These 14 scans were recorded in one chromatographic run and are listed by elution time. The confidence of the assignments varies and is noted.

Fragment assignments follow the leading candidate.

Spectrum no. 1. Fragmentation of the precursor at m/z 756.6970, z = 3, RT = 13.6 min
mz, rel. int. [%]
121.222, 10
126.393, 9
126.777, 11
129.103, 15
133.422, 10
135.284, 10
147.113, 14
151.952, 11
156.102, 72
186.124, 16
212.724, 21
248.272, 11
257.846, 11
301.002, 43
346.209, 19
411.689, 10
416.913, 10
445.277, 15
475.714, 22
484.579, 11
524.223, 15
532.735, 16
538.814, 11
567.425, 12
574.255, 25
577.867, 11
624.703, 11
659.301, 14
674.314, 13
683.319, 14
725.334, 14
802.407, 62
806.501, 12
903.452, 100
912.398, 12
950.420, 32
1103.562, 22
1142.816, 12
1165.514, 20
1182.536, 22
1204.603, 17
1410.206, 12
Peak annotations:
y1 +K	147.113
y3 +AQ	346.209
y4 +V	445.277
y8	802.407
y9 +T	903.452
y10 +K[+72.0211]	1103.562
y11 +T	1204.603
b6	659.301
b7 2+ +Y	411.689
b8 +Q	950.420
b8 2+	475.714
b9 2+ +N	532.735
b10 +T	1165.514
b11 2+ +K[+72.0211]	683.319
b16 2+	912.398
y1-H2O	129.103
b9-NH3 2+	524.223
b10-H2O 2+	574.255
b11-H2O 2+	674.314
b12-NH3 2+	725.334
a2	186.124
First choice: NVHHGNYQNTK[+72.0211]TGGQDVAQK 90%
Modified residues: lactylation on K11
Molecular formula: C94H146N32O34
Monoisotopic mass: 2267.0679 Da
Measured neutral mass: 2267.069 Da

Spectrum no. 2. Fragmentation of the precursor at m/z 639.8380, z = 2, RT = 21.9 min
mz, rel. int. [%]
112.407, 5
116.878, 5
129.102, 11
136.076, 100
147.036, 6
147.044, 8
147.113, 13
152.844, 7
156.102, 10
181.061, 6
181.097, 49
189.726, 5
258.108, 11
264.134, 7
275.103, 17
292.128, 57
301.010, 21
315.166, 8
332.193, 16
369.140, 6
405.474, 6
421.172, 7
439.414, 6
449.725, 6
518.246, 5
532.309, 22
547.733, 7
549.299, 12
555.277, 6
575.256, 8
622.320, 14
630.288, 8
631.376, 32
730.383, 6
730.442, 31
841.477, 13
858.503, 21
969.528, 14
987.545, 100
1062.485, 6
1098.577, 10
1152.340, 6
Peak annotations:
y1 +K	147.113
y3 +NA	332.193
y4 +K[+72.0211]	532.309
y5 +V	631.376
y6 +V	730.442
y7 +Q	858.503
y8 +E	987.545
b2 +YQ	292.128
b3 +E	421.172
y1-H2O	129.102
y3-NH3	315.166
y7-NH3	841.477
y8-H2O	969.528
y9-NH3	1098.577
y9-H2O 2+	549.299
b2-NH3	275.103
b5-H2O	630.288
a2	264.134
int. QE	258.108
immonium Y	136.076
First choice: YQEQVVK[+72.0211]NAK 90%
Modified residues: lactylation on K7
Molecular formula: C56H91N15O19
Monoisotopic mass: 1277.6616 Da
Measured neutral mass: 1277.661 Da

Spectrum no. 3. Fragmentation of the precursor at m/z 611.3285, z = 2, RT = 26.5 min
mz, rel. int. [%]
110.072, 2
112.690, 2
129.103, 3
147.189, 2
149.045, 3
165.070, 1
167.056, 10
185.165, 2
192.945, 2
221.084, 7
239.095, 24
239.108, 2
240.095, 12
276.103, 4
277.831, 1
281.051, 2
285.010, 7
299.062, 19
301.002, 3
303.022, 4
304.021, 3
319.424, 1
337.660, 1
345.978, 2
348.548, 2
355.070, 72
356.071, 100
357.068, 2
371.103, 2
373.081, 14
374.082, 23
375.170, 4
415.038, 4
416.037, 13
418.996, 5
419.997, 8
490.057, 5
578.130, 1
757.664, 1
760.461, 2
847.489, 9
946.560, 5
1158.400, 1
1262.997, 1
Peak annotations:
y7	760.461
y8 +S	847.489
y9 +V	946.560
b2 +M[+15.9949]Q	276.103
b3 +V	375.170
y1-H2O	129.103
First choice: M[+15.9949]QVSGIGSK[+72.0211]VK 30%; M[+15.9949]QVSGIGSKVK[+72.0211] 5%
The fragments leave the site open.
Measured neutral mass: 1220.642 Da

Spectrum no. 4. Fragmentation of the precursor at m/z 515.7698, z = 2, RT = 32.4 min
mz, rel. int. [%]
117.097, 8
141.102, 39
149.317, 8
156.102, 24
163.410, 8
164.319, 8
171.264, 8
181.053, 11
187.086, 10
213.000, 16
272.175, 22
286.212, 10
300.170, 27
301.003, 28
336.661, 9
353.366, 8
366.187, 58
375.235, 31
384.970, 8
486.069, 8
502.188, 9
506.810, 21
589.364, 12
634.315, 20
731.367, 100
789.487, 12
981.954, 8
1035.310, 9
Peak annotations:
y2 +K[+72.0211]R	375.235
y5 +SGD	634.315
y6 +P	731.367
y6 2+	366.187
b2 +LW	300.170
a2	272.175
First choice: LWPSGDK[+72.0211]R 40%
Measured neutral mass: 1029.525 Da

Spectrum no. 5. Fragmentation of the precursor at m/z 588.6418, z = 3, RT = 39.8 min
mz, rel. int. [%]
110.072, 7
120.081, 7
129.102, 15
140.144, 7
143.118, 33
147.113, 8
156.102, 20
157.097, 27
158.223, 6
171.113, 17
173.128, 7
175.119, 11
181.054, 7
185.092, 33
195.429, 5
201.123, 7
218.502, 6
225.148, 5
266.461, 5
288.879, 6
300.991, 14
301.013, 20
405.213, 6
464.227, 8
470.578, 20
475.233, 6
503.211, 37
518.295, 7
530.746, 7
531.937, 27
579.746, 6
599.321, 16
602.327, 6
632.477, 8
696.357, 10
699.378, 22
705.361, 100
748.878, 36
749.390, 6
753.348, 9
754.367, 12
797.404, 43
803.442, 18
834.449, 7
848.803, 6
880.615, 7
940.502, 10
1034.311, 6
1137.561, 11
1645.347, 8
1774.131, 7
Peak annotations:
y1 +K	147.113
y4 +NGS	405.213
y5 +L	518.295
y7 +WV	803.442
y8 +H	940.502
y10 2+ +GK[+72.0211]	599.321
y12 2+ +PD	705.361
y13 2+ +S	748.878
y14 2+ +P	797.404
y14 3+	531.937
b2 +AV	171.113
y1-H2O	129.102
y12-H2O 2+	696.357
a2	143.118
int. PS-CO	157.097
int. PS	185.092
immonium H	110.072
First choice: AVPSPDGK[+72.0211]HWVLNGSK 90%
Modified residues: lactylation on K8
Molecular formula: C79H122N22O24
Monoisotopic mass: 1762.9002 Da
Protein: Very long-chain specific acyl-CoA dehydrogenase, mitochondrial (LOC113203933, A0A6J1S0V4)
Measured neutral mass: 1762.904 Da

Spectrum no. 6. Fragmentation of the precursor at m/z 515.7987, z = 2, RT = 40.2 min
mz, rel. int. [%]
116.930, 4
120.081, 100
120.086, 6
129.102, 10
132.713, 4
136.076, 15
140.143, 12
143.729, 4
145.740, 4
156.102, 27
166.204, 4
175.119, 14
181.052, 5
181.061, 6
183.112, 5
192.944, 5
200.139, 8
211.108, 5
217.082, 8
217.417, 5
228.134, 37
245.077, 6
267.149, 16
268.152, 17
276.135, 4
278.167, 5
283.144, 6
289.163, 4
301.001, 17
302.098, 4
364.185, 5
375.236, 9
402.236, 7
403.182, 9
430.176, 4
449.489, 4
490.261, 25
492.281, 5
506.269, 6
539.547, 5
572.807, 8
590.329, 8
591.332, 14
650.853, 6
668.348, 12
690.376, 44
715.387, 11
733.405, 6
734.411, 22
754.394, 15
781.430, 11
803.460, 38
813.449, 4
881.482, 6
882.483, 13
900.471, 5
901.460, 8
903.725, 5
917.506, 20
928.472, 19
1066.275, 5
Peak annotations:
y1 +R	175.119
y3 +SI	375.236
y4 +D	490.261
y5 +K[+72.0211]	690.376
y6 +I	803.460
y6 2+	402.236
y7 +N	917.506
b2 +LN	228.134
y7-NH3	900.471
b2-NH3	211.108
a2	200.139
int. K[+72.0211]DS	403.182
First choice: LNIK[+72.0211]DSIR 75%
Measured neutral mass: 1029.583 Da

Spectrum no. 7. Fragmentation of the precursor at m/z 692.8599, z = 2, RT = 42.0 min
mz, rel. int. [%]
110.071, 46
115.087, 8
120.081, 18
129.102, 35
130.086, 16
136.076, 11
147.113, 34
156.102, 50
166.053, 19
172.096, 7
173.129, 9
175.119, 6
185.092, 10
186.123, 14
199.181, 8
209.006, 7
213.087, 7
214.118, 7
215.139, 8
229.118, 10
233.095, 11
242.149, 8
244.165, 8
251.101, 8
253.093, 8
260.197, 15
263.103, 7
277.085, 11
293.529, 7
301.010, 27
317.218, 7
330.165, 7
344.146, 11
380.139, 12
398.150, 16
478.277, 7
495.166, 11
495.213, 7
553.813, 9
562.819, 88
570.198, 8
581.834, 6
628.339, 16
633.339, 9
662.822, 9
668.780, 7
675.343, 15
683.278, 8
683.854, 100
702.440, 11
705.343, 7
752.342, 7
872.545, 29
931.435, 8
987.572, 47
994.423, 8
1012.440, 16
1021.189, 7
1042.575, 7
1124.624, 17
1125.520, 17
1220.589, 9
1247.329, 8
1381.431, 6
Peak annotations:
y1 +K	147.113
y2 +I	260.197
y5 +K[+72.0211]EL	702.440
y7 +GI	872.545
y8 +D	987.572
y9 +H	1124.624
y9 2+	562.819
y10 2+ +M	628.339
b3 +EMH	398.150
b5 +DG	570.198
b6 +I	683.278
b8 +K[+72.0211]E	1012.440
b9 +L	1125.520
y1-H2O	129.102
y1-NH3	130.086
y9-H2O 2+	553.813
b3-H2O	380.139
b4-H2O	495.166
b8-H2O	994.423
b10-H2O	1220.589
a2	233.095
precursor-H2O 2+	683.854
int. HD	253.093
int. K[+72.0211]E	330.165
immonium H	110.071
First choice: EMHDGIK[+72.0211]ELIK 90%
Modified residues: lactylation on K7
Molecular formula: C60H101N15O20S
Monoisotopic mass: 1383.7068 Da
Protein: arginine kinase (LOC113213340, A0A9C6WRU5)
Measured neutral mass: 1383.705 Da

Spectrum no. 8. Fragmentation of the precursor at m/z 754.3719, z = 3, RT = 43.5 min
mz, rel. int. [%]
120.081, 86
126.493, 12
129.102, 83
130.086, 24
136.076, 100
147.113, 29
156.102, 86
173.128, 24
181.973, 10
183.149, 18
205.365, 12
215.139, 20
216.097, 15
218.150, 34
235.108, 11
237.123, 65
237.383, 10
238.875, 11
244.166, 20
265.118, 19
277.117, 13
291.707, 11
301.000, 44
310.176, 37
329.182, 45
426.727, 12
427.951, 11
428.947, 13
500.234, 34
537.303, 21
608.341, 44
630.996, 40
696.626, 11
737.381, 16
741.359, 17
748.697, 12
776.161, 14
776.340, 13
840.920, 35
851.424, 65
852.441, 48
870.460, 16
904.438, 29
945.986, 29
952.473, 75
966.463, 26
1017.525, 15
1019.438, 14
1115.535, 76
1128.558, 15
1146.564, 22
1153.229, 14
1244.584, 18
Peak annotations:
y1 +K	147.113
y2 +Y	310.176
y4 +NI	537.303
y5 +A	608.341
y6 +E	737.381
y7 +N	851.424
y8 +T	952.473
y9 +Y	1115.535
y10 +E	1244.584
b7	870.460
b8 +F	1017.525
b9 +E	1146.564
y1-H2O	129.102
y1-NH3	130.086
b7-H2O	852.441
b7-H2O 2+	426.727
b9-H2O	1128.558
a2	215.139
precursor-NH3 3+	748.697
int. TN	216.097
int. YT-CO	237.123
int. YT	265.118
int. FE	277.117
int. PSK[+72.0211]D	500.234
int. PSK[+72.0211]DFE	776.340
immonium F	120.081
immonium Y	136.076
First choice: EIKPSK[+72.0211]DFEYTNEANIYK 80%; EIK[+72.0211]PSKDFEYTNEANIYK 10%
The fragments leave the site open.
Protein: Twitchin-like (LOC127750589, A0A9C6X3T6)
Measured neutral mass: 2260.094 Da

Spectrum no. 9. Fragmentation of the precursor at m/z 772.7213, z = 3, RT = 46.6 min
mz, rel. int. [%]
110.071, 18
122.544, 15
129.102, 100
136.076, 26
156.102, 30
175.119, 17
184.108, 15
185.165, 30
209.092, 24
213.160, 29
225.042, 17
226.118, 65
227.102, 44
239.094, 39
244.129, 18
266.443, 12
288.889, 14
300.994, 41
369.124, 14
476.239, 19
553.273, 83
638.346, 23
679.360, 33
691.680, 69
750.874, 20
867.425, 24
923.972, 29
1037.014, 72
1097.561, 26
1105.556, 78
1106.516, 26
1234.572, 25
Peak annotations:
y1 +R	175.119
y6 2+	476.239
y8 +PG	1105.556
y8 2+	553.273
y9 +E	1234.572
y14 2+	867.425
y15 2+ +L	923.972
y17 2+ +PE	1037.014
y17 3+	691.680
b2 +DK	244.129
b2-H2O	226.118
b2-NH3	227.102
immonium H	110.071
immonium Y	136.076
First choice: DKPELEVTGLEPGHEYK[+72.0211]FR 20%; DKPEIEVTGLEPGHEYK[+72.0211]FR 20%
I/L variants: identical fragment masses.
Measured neutral mass: 2315.142 Da

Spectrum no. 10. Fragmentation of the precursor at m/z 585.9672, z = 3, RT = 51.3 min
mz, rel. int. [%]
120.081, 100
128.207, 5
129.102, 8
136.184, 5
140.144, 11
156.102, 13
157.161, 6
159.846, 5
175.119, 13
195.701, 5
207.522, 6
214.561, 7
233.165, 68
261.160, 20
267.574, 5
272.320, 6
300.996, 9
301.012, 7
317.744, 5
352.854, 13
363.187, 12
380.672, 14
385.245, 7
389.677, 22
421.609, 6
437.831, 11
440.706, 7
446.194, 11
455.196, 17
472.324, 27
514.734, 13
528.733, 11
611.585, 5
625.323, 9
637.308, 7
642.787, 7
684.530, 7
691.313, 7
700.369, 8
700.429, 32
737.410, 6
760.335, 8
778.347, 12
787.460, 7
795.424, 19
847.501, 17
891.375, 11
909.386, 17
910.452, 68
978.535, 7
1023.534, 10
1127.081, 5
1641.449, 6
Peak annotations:
y1 +R	175.119
y4 +ALI	472.324
y6 +ID	700.429
y7 +F	847.501
y8 +M	978.535
b5	691.313
b6 +S	778.347
b6 2+	389.677
b7 +M	909.386
b7 2+	455.196
b8 2+ +F	528.733
b10 2+ +ID	642.787
b6-H2O	760.335
b6-H2O 2+	380.672
b7-H2O	891.375
b7-H2O 2+	446.194
int. FI-CO	233.165
int. FI	261.160
immonium F	120.081
First choice: DTHHK[+72.0211]SMFIDALIR 35%
Measured neutral mass: 1754.880 Da

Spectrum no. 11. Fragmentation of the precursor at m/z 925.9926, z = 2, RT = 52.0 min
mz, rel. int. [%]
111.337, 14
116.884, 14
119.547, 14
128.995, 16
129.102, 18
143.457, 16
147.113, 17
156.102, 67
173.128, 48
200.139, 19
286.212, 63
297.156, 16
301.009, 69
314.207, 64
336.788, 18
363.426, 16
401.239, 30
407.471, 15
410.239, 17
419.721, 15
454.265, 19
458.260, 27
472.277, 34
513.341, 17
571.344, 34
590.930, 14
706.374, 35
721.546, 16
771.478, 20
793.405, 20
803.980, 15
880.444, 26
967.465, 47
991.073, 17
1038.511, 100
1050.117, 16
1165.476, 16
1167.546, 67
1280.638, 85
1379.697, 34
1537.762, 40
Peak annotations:
y1 +K	147.113
y6	706.374
y7 +S	793.405
y8 +S	880.444
y9 +S	967.465
y10 +A	1038.511
y11 +E	1167.546
y12 +L	1280.638
y13 +V	1379.697
y15 +SA	1537.762
b2 +K[+72.0211]L	314.207
b3 +S	401.239
b4 +A	472.277
b5 +V	571.344
y1-H2O	129.102
b4-H2O	454.265
a1	173.128
a2	286.212
First choice: K[+72.0211]LSAVLEASSSPDYAIK 90%
Modified residues: lactylation on K1
Molecular formula: C82H135N19O29
Monoisotopic mass: 1849.9673 Da
Protein: Apolipophorins (LOC113210405, A0A9C6UD72)
Measured neutral mass: 1849.971 Da

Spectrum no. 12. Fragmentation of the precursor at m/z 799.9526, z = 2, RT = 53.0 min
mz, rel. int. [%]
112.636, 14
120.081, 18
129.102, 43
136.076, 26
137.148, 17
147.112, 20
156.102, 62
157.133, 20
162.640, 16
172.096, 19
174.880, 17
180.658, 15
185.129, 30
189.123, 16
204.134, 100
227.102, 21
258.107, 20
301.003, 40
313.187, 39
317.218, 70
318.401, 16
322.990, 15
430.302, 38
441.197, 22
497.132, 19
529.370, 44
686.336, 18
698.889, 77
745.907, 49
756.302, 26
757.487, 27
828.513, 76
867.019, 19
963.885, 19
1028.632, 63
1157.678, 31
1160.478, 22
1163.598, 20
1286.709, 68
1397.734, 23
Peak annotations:
y1 +K	147.112
y2 +G	204.134
y3 +L	317.218
y4 +I	430.302
y5 +V	529.370
y7 +DI	757.487
y8 +A	828.513
y9 +K[+72.0211]	1028.632
y10 +E	1157.678
y11 +E	1286.709
b2 +LA	185.129
b3 +Q	313.187
y1-H2O	129.102
y12-H2O 2+	698.889
a2	157.133
int. QE	258.107
First choice: LAQEEK[+72.0211]ADIVILGK 90%
Modified residues: lactylation on K6
Molecular formula: C71H123N17O24
Monoisotopic mass: 1597.8927 Da
Protein: Electron transfer flavoprotein subunit beta (LOC113210262, A0A6J1SST6)
Measured neutral mass: 1597.891 Da

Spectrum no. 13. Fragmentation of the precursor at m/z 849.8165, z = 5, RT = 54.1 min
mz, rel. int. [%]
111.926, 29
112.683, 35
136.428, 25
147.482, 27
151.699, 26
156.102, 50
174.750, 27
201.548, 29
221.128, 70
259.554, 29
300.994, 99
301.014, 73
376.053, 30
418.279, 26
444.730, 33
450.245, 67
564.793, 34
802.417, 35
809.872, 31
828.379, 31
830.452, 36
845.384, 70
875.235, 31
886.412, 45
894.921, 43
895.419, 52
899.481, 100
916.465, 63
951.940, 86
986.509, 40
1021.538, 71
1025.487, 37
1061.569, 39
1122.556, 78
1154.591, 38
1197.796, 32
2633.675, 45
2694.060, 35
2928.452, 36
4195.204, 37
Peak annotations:
y7	802.417
y8 +P	899.481
y8 2+	450.245
y9 +S	986.509
y11 +PA	1154.591
y17 2+	916.465
y19 2+ +PL	1021.538
y21 2+ +DS	1122.556
b14 2+	809.872
b15 2+ +A	845.384
b16 2+ +V	894.921
b17 2+ +N	951.940
b16-NH3 2+	886.412
a2	221.128
b16 2+ iso1	895.419
First choice: TFGDAQVHISHFDYAVNVDSPLPEHGGK[+72.0211]PASPEEVQIGK 35%
Measured neutral mass: 4244.046 Da

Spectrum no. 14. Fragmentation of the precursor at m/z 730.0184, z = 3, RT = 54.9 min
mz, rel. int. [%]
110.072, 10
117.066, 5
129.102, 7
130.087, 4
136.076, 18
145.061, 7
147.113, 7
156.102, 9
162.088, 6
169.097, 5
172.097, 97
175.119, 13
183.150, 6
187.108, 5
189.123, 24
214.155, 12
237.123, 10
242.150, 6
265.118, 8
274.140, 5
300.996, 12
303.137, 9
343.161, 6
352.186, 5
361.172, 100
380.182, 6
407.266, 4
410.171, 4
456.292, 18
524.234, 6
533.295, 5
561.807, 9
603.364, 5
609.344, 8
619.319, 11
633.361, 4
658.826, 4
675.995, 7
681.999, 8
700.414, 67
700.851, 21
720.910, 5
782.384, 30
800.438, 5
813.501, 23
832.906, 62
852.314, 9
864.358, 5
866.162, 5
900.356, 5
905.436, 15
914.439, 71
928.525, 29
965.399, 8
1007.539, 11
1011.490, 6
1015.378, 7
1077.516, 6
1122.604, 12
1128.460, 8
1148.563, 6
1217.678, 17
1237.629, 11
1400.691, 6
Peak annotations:
y1 +R	175.119
y4 +PAI	456.292
y5 +F	603.364
y6 +P	700.414
y7 +L	813.501
y8 +D	928.525
y9 2+ +H	533.295
y10 +G	1122.604
y10 2+	561.807
y11 +D	1237.629
y11 2+	619.319
y12 +Y	1400.691
y12 2+	700.851
y13 2+ +Y	782.384
y14 2+ +T	832.906
y15 2+ +Y	914.439
b2 +SG	145.061
y15-H2O 2+	905.436
a2	117.066
int. PA	169.097
int. YT-CO	237.123
int. YT	265.118
immonium H	110.072
immonium Y	136.076
First choice: SGK[+86.0368]YTYYDGHDLPFPAIR selected as M+2 90%
Modified residues: hydroxyisobutyrylation on K3
Molecular formula: C102H144N24O30
Monoisotopic mass: 2185.0480 Da
Protein: Cytochrome c oxidase subunit 4 (LOC113204162, A0A6J1S1U7)
Measured neutral mass: 2187.033 Da (M+2 peak)

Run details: The specimen is from Frankliniella sp. BIOUG14947-G11. Conditions of this sample: material: whole insect; extract: anti-lactyllysine immunoaffinity enrichment. Digest: trypsin. These are HCD spectra acquired on Q Exactive HF.